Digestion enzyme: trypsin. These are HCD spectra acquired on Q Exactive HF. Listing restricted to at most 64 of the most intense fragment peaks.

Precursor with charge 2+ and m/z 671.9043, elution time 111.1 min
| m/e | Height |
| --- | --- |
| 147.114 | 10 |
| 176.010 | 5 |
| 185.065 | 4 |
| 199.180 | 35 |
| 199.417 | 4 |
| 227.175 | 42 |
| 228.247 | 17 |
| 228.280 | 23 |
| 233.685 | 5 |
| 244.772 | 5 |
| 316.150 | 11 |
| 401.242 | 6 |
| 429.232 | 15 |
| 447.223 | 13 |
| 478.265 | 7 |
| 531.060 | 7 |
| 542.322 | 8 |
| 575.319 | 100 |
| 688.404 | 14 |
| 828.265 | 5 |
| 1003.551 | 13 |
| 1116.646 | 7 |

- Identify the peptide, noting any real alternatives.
  #1 LLLSDIIPPFSK, 99%

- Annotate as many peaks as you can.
  147.114 [y1 +K]; 478.265 [y4 +PFS]; 575.319 [y5 +P]; 688.404 [y6 +I]; 401.242 [y7^2 +I]; 1003.551 [y9 +SD]; 1116.646 [y10 +L]; 227.175 [b2 +LL]; 542.322 [b5 +LSD]; 199.180 [a2]; 316.150 [internal LSD]; 429.232 [internal LLSD]

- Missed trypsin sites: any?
  None were missed.

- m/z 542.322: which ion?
  The signal at m/z 542.322 corresponds to b5, namely the first 5 residues (LLLSD), charge 1+.

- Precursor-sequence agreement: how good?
  The calculated m/z is 671.9027, so the error is +2.4 ppm.

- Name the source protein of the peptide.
  Apolipophorins (LOC112453878, A0A6J1PMU0, Temnothorax curvispinosus), residues 2797 to 2808 (shared; other genes: 1).